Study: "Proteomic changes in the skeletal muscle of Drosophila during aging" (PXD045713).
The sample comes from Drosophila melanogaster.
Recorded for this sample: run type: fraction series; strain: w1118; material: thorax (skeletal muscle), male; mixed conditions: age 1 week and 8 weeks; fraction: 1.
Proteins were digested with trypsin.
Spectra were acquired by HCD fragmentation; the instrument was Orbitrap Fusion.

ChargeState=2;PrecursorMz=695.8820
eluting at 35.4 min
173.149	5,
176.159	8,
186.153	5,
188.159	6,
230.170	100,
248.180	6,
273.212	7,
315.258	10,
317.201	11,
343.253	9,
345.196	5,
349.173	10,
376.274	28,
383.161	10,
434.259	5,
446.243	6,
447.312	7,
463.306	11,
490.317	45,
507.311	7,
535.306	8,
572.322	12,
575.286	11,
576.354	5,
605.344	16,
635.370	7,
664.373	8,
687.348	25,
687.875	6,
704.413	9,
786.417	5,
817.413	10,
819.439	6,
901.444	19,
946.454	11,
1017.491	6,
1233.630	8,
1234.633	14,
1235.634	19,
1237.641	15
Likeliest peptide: [+229.1629]-INDDVDNK[+229.1629]
Assignment confidence: very high, 99%
Modified residues: a TMT 6/10/11-plex tag on the N-terminus and a TMT 6/10/11-plex tag on K8
Share of listed intensity explained: 54%
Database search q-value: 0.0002
Protein: Vesicle-fusing ATPase 1 (comt, P46461)
Taxon: Drosophila melanogaster
Neutral mass: 1389.749 Da
Stretches of unproven order: N2-D3
Ion assignments:
intact tag	230.170
a1+	315.258
b1+	343.253
y1+	376.274
y2+	490.317
b3+	572.322
y3+	605.344
b4+	687.348
y4+	704.413
b5+	786.417
y5+	819.439
b6+	901.444